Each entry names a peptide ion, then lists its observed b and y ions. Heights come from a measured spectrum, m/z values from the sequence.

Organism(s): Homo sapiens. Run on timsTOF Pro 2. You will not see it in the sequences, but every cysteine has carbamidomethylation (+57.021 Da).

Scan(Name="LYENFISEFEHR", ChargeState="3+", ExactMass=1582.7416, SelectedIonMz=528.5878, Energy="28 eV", masses=[277.155,294.648,312.178,406.197,441.220,459.227,520.240,588.289,589.783,654.304,667.309,717.331,735.836,780.393,804.363,867.425,917.448,996.467,1064.516,1178.559], heights=[100,49,52,70,44,14,70,50,51,52,43,26,49,23,67,37,66,45,29,34], annotation=["b2","y4++","y2","b3","y3","y7++","b4","y4","y9++","y10++","b5","y5","y11++","b6","y6","b7","y7","b8","y8","y9"])

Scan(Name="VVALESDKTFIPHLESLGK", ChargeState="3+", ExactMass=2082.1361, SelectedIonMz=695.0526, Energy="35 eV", masses=[440.748,646.377,783.436,850.946,880.489,907.488,943.007,943.509,969.023,1090.578,1203.662], heights=[54,68,16,5,48,100,53,55,40,26,55], annotation=["y8++","y6","y7","y15++","y8","y16++","y17++","b9","b18++","b10","b11"])

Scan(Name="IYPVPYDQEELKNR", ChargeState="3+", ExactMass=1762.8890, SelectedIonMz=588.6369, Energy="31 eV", masses=[277.155,417.257,458.746,516.259,530.341,597.791,646.318,659.383,695.852,744.378,788.426,916.485,1031.512,1105.520,1194.575,1291.628], heights=[50,25,57,60,32,69,100,20,38,61,49,29,45,29,22,31], annotation=["b2","y3","y7++","y8++","y4","y9++","y10++","y5","y11++","y12++","y6","y7","y8","b9","y9","y10"])

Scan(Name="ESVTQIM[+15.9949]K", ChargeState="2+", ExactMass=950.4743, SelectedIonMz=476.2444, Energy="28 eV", masses=[294.148,407.232,417.198,535.291,636.339,735.407,822.439], heights=[60,100,44,29,44,36,51], annotation=["y2","y3","b4","y4","y5","y6","y7"])

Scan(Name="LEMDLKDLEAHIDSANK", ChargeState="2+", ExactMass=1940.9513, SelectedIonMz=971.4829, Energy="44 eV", masses=[261.156,332.193,489.201,534.252,602.285,647.336,730.380,784.395,845.407,855.432,958.491,984.474,1340.680], heights=[72,35,100,62,86,53,27,82,54,34,66,34,56], annotation=["y2","y3","b4","y5","b5","y6","b6","y7","b7","y8","b8","y9","y12"])

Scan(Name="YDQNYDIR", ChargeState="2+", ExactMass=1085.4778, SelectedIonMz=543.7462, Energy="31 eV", masses=[279.098,403.230,407.156,521.199,566.293,680.336,799.289,808.395,923.422], heights=[12,100,77,48,90,35,47,5,61], annotation=["b2","y3","b3","b4","y4","y5","b6","y6","y7"])

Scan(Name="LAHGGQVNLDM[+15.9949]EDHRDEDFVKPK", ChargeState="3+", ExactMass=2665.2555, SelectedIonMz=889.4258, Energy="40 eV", masses=[322.187,618.397,635.831,888.896,890.484,1005.511,1024.940,1116.024,1152.547,1241.574,1396.616], heights=[50,41,100,42,40,7,38,41,60,42,29], annotation=["b3","y5","y10++","y14++","b9","b10","b18++","y18++","b11","y21++","b13"])

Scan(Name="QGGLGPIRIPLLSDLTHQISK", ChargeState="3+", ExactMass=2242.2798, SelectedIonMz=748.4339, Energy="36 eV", masses=[234.145,243.109,347.229,356.193,413.214,471.256,475.287,514.772,551.840,571.314,612.346,623.351,627.856,676.383,713.394,765.954,779.452,810.975,826.478,885.007,892.536,916.044,941.505,944.554,949.036,1001.096,1005.578,1028.537,1029.607,1049.094,1058.118,1102.673,1141.621,1215.757,1351.758], heights=[37,31,35,43,25,29,38,29,36,66,50,31,46,41,40,21,19,47,26,33,24,36,27,100,29,29,36,45,39,26,27,23,13,23,41], annotation=["y2","b3","y3","b4","b5","y8++","y4","y9++","b11++","y10++","y5","b7","y11++","y12++","y6","b15++","b8","y14++","y7","b17++","b9","y16++","y8","y17++","b18++","y18++","b19++","y9","y19++","b20++","y20++","b11","y10","b12","y12"])

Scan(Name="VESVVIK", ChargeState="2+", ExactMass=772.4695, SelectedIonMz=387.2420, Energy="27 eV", masses=[260.197,316.150,359.265,415.219,458.334,545.366,674.408], heights=[52,38,78,45,86,58,100], annotation=["y2","b3","y3","b4","y4","y5","y6"])

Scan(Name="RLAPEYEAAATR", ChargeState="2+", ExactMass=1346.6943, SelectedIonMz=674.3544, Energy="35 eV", masses=[489.278,567.325,618.321,730.388,781.384,859.431,910.427,930.468,1001.505,1007.479,1072.542,1078.516,1173.590,1191.600], heights=[60,100,98,89,76,42,90,52,62,45,34,59,42,51], annotation=["y5","b5","y6","b6","y7","b7","y8","b8","b9","y9","b10","y10","b11","y11"])